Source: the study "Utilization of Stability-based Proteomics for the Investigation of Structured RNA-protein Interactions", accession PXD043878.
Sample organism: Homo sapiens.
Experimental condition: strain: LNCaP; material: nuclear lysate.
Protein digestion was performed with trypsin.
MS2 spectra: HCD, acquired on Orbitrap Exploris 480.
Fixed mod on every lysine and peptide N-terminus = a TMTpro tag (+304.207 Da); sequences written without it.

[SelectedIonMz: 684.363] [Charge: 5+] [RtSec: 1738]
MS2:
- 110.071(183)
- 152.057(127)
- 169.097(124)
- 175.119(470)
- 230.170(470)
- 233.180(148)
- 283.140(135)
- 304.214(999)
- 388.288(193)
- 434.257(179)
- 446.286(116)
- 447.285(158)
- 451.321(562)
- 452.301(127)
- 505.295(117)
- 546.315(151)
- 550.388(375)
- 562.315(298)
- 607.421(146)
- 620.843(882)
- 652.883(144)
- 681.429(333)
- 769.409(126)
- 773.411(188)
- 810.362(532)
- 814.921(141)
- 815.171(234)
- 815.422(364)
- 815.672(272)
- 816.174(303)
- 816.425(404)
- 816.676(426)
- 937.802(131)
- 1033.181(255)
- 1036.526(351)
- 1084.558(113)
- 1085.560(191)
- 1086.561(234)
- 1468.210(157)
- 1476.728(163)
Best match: EAGPNPSRPTSWKSEGSMSTDKR
Conf.: 90%
PTMs: only the fixed ones
Calculated monoisotopic mass: 3416.7928 Da
Matched intensity: 23%
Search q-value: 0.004
Precursor neutral mass: 3416.779 Da
Residues the ladder does not order: P4-N5, P6-D21
Fragment assignments: y1+ at 175.119, y2++ at 304.214, b1+ at 434.257, b2+ at 505.295, b3+ at 562.315, y2+ at 607.421, b5+ at 773.411, b21+++ at 937.802